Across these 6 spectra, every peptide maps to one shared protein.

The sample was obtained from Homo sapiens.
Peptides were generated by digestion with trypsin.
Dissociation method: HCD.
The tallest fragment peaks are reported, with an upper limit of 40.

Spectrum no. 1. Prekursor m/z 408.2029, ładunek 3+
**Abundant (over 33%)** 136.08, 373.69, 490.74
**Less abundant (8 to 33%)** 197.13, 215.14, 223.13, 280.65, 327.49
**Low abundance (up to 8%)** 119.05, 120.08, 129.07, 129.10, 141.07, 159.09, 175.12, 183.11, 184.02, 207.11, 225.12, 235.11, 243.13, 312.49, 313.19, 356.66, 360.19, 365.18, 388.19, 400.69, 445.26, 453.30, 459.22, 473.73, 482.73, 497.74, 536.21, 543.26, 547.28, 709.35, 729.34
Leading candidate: ELYAWDNRR
Confidence: near certain
Ion assignments: 136.08 = immonium Y; 159.09 = immonium W; 175.12 = y1; 207.11 = internal-YA-CO; 215.14 = a2; 223.13 = y3²⁺; 225.12 = b2-H2O; 235.11 = internal-YA; 243.13 = b2; 280.65 = y4²⁺; 327.49 = y7³⁺; 365.18 = y5-NH3²⁺; 373.69 = y5²⁺; 388.19 = b3-H2O; 400.69 = y6-NH3²⁺; 445.26 = y3; 459.22 = b4-H2O; 490.74 = y7²⁺; 536.21 = internal-YAWD; 543.26 = y4-NH3; 547.28 = y8²⁺; 729.34 = y5-NH3

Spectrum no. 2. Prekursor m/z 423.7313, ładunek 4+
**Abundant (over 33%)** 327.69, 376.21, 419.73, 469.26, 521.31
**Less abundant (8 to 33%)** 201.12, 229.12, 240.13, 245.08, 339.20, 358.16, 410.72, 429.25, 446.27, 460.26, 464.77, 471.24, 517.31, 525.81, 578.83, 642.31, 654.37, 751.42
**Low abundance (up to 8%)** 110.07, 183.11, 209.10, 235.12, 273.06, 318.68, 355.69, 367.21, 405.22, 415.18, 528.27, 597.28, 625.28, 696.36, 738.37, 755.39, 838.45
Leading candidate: IDELGNLVSPHATGIR
Confidence: near certain
Ion assignments: 110.07 = immonium H; 201.12 = a2; 209.10 = internal-HA; 229.12 = b2; 235.12 = internal-PH; 245.08 = internal-DE; 318.68 = y6-H2O²⁺; 327.69 = y6²⁺; 358.16 = b3; 367.21 = y7-H2O²⁺; 376.21 = y7²⁺; 410.72 = y8-H2O²⁺; 415.18 = internal-DELG; 419.73 = y8²⁺; 429.25 = y4-NH3; 446.27 = y4; 460.26 = y9-H2O²⁺; 469.26 = y9²⁺; 471.24 = b4; 517.31 = y5; 525.81 = y10²⁺; 528.27 = b5; 625.28 = b6-NH3; 642.31 = b6; 654.37 = y6; 738.37 = b7-NH3; 751.42 = y7; 755.39 = b7; 838.45 = y8

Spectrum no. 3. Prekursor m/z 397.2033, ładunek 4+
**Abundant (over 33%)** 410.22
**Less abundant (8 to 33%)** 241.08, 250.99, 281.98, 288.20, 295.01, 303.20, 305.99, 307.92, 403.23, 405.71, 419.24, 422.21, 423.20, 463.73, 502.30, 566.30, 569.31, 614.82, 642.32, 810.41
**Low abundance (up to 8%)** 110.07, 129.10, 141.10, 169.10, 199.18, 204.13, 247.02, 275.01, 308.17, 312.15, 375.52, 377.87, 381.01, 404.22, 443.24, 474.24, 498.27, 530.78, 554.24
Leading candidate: EEVPALHPASHDVGK
Confidence: near certain
Ion assignments: 110.07 = immonium H; 129.10 = y1-H2O; 141.10 = internal-PA-CO; 169.10 = internal-PA; 204.13 = y2; 241.08 = b2-H2O; 303.20 = y3; 307.92 = y12⁴⁺; 308.17 = y12⁴⁺ isotope; 377.87 = y11³⁺; 405.71 = y8²⁺; 410.22 = y12³⁺; 419.24 = internal-PALH; 443.24 = y13³⁺; 474.24 = y9²⁺; 530.78 = y10²⁺; 566.30 = y11²⁺; 614.82 = y12²⁺; 642.32 = y6; 810.41 = y8

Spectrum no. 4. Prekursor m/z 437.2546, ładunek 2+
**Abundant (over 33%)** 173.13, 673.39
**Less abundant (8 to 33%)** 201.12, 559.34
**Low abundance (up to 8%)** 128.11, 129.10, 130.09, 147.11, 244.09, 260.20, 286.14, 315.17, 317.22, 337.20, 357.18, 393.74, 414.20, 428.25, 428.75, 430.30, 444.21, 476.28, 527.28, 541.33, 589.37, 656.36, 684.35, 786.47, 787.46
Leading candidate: SLNELGIK
Confidence: near certain
Ion assignments: 129.10 = y1-H2O; 130.09 = y1-NH3; 147.11 = y1; 173.13 = a2; 201.12 = b2; 244.09 = internal-NE; 260.20 = y2; 315.17 = b3; 317.22 = y3; 337.20 = y6²⁺; 357.18 = internal-LNE; 393.74 = y7²⁺; 414.20 = internal-NELG; 428.25 = p-H2O²⁺; 428.75 = p-NH3²⁺; 430.30 = y4; 444.21 = b4; 541.33 = y5-H2O; 559.34 = y5; 656.36 = y6-NH3; 673.39 = y6; 786.47 = y7

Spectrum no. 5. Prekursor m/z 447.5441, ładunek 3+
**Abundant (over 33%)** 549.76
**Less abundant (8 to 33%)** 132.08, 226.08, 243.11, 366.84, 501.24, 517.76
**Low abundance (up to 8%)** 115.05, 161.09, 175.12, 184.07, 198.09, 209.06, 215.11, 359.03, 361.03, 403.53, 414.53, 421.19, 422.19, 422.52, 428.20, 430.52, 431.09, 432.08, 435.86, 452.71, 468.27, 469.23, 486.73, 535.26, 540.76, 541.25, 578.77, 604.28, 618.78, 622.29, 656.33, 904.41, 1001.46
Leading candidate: NQPPTM(ox)GMGHVR
Confidence: very likely
Ion assignments: 175.12 = y1; 215.11 = a2; 226.08 = b2-NH3; 243.11 = b2; 366.84 = y10³⁺; 452.71 = y8²⁺; 468.27 = y4; 501.24 = y9²⁺; 517.76 = y10-CH4SO²⁺; 540.76 = y10-H2O²⁺; 541.25 = y10-NH3²⁺; 549.76 = y10²⁺; 656.33 = y6; 904.41 = y8; 1001.46 = y9

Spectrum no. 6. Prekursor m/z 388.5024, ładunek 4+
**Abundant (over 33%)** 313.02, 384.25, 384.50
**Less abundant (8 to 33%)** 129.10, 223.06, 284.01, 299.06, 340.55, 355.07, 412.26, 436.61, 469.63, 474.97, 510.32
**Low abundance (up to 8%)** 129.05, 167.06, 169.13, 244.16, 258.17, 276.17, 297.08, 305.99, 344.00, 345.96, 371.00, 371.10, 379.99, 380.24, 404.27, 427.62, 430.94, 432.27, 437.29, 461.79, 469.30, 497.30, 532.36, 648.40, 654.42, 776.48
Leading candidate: KKFKPVVQRPVPK
Confidence: near certain
Ion assignments: 129.10 = b2²⁺; 244.16 = y2; 258.17 = b4-NH3²⁺; 276.17 = internal-KF; 340.55 = y9³⁺; 384.25 = p-NH3⁴⁺; 384.50 = p-NH3⁴⁺ isotope; 404.27 = b3; 412.26 = y7²⁺; 432.27 = y11³⁺; 436.61 = b11³⁺; 461.79 = y8²⁺; 474.97 = y12³⁺; 510.32 = y9²⁺; 532.36 = b4; 654.42 = b11²⁺

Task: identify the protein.
Protein cordon-bleu (COBL, O75128).

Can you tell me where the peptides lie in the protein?
SLNELGIK (212-219), ELYAWDNRR (220-228), EEVPALHPASHDVGK (595-609), IDELGNLVSPHATGIR (733-748), NQPPTMGMGHVR (834-845), KKFKPVVQRPVPK (1093-1105).

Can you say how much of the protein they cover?
6%, that is 73 of 1261 residues.